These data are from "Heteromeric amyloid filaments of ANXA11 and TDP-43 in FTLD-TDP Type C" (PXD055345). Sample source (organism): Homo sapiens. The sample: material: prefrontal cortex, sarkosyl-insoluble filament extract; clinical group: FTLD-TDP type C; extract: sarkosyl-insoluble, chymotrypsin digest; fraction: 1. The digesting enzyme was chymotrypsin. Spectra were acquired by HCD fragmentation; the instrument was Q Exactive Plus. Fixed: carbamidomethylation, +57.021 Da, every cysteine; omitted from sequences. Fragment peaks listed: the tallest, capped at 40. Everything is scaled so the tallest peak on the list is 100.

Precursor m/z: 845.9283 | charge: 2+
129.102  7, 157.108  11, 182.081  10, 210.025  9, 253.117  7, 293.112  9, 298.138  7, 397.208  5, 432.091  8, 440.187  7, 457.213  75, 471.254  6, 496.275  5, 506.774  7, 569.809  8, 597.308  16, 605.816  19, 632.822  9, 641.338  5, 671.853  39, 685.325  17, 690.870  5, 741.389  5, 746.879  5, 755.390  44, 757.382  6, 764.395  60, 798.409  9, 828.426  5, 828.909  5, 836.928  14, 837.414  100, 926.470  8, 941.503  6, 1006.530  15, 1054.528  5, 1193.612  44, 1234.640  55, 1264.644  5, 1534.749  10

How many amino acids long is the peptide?
Length: 14 residues.

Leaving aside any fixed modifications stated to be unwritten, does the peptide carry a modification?
No, nothing to report.

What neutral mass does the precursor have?
The value is 1689.842 Da, the product of (m/z − 1.00728) and 2.

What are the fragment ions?
182.081  y1 +Y
1006.530  y8
1234.640  y10 +VE
1534.749  y13 +NAD
457.213  b4
685.325  b6 +VE
798.409  b7 +L
926.470  b8 +Q
1054.528  b9 +Q
605.816  b10++ +R
641.338  b11++ +A
690.870  b12++ +V
755.390  b13++ +E
293.112  y2-H2O
440.187  b4-NH3
597.308  b10-NH3++
1264.644  b11-NH3
632.822  b11-NH3++
746.879  b13-NH3++
836.928  precursor-H2O++
837.414  precursor-NH3++

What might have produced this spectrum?
RNADVELQQRAVEY
Est. probability: 0.99

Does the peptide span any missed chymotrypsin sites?
Count: 1. Location: after L7.

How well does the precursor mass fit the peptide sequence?
The calculated value is m/z 845.9290, and the resulting error is -0.8 ppm.

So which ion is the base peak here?
For m/z 837.414, the assignment is precursor-NH3++: the whole peptide after loss of ammonia.

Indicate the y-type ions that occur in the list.
y1, y8, y10 and y13.